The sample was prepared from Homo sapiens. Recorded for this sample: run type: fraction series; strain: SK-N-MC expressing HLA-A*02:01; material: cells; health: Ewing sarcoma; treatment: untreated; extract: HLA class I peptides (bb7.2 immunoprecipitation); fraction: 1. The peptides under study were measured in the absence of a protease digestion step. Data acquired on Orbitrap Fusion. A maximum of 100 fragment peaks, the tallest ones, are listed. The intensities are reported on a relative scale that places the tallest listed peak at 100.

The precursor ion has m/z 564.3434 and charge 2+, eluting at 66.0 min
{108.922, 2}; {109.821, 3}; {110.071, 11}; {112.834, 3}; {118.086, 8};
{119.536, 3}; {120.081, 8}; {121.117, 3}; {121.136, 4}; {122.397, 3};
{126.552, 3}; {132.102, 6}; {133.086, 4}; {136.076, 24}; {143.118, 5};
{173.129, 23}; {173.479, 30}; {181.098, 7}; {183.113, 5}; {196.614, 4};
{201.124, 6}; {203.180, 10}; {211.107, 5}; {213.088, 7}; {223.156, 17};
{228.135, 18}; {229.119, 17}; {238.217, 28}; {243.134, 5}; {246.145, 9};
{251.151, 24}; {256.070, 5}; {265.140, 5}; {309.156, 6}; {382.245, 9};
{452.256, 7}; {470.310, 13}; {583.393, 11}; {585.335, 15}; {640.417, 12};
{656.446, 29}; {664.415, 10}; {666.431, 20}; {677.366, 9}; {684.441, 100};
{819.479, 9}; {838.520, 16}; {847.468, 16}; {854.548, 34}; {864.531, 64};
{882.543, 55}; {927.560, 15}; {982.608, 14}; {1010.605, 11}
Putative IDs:
- SLIRLTPTQV - leaning
- SLLRLTPTQV - doubtful
Mass alone cannot separate the I and L versions.
Ion assignments for the leading candidate: 684.441 b6+ | 864.531 b8-H2O+ | 882.543 b8+ | 854.548 a8+ | 656.446 a6+ | 173.129 a2+ | 666.431 b6-H2O+ | 228.135 y2-H2O+ | 229.119 y2-NH3+ | 927.560 y8+ | 982.608 a9+ | 470.310 b4+ | 1010.605 b9+ | 583.393 b5+ | 246.145 y2+ | 382.245 b7-H2O++ | 118.086 y1+ | 201.124 b2+ | 183.113 b2-H2O+